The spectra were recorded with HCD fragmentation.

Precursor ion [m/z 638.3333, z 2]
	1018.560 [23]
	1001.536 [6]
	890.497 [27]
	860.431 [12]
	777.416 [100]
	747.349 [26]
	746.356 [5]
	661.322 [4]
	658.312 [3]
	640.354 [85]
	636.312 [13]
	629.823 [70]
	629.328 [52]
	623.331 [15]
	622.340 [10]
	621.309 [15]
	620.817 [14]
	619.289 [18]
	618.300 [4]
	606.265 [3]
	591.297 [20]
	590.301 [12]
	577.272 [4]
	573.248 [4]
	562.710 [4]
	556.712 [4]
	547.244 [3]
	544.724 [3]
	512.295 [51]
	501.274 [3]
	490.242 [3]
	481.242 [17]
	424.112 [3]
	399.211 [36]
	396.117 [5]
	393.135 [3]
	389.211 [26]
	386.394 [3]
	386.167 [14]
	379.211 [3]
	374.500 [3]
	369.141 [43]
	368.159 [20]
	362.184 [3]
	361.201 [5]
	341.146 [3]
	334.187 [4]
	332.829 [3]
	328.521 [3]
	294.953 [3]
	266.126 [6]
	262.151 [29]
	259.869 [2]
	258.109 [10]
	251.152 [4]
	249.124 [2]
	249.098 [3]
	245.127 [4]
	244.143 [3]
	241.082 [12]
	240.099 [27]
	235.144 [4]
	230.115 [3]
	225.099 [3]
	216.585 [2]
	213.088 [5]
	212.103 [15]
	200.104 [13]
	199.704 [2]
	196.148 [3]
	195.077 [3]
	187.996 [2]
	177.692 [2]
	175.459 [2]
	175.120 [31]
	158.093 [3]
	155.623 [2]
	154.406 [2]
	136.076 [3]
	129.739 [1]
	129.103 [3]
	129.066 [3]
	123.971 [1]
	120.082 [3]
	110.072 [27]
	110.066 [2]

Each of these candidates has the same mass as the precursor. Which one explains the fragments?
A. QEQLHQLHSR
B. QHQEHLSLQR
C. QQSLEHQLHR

Pick A, QEQLHQLHSR. Matching b and y ions: 12 for A, 2 for B and 1 for C.

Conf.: 0.99
Identified fragments:
777.416 y6
640.354 y5
629.823 precursor-NH3^2+
629.328 precursor-H2O^2+
512.295 y4
369.141 b3-NH3
399.211 y3
175.120 y1
262.151 y2
110.072 immonium H
240.099 b2-H2O
890.497 y7
389.211 y6^2+
747.349 b6-NH3
1018.560 y8
368.159 b3-H2O
619.289 b5-NH3
481.242 b4-H2O
623.331 y5-NH3
386.167 b3
636.312 b5
241.082 b2-NH3
860.431 b7-NH3
622.340 y5-H2O
258.109 b2
1001.536 y8-NH3
266.126 HQ internal
746.356 b6-H2O
245.127 y2-NH3
618.300 b5-H2O
251.152 LH internal
501.274 y8-NH3^2+
379.211 QLH internal
230.115 a2
225.099 HS internal
244.143 y2-H2O
158.093 y1-NH3